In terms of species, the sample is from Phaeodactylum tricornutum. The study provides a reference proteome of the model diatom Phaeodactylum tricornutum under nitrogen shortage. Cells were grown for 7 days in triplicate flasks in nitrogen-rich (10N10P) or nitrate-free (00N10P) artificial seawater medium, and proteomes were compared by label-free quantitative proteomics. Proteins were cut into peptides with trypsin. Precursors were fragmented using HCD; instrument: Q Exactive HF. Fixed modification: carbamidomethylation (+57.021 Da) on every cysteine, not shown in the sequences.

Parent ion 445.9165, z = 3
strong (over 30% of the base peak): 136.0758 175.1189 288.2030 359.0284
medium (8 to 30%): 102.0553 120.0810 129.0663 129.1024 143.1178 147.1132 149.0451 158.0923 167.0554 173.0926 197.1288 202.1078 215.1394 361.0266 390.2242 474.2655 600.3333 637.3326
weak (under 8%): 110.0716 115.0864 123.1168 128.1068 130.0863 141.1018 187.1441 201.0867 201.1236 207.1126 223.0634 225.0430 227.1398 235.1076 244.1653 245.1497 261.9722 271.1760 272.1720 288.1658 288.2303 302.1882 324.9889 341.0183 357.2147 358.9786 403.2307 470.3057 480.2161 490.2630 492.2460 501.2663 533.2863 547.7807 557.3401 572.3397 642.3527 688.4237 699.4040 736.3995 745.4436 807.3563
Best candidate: KLDSGVVYADIR
Probability correct: 90%
PTMs: none
Precursor mass error: +6.2 ppm
Explained intensity: 37%
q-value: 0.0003
Organism: Phaeodactylum tricornutum
Observed mass: 1334.728 Da
Peaks accounted for: 136.0758 [immonium Y], 158.0923 [y1-17], 175.1189 [y1], 271.1760 [y2-17], 288.2030 [y2], 357.2147 [b3], 403.2307 [y3], 474.2655 [y4], 490.2630 [y9^2], 501.2663 [b5], 547.7807 [y10^2], 572.3397 [a6], 600.3333 [b6], 637.3326 [y5], 699.4040 [b7], 736.3995 [y6]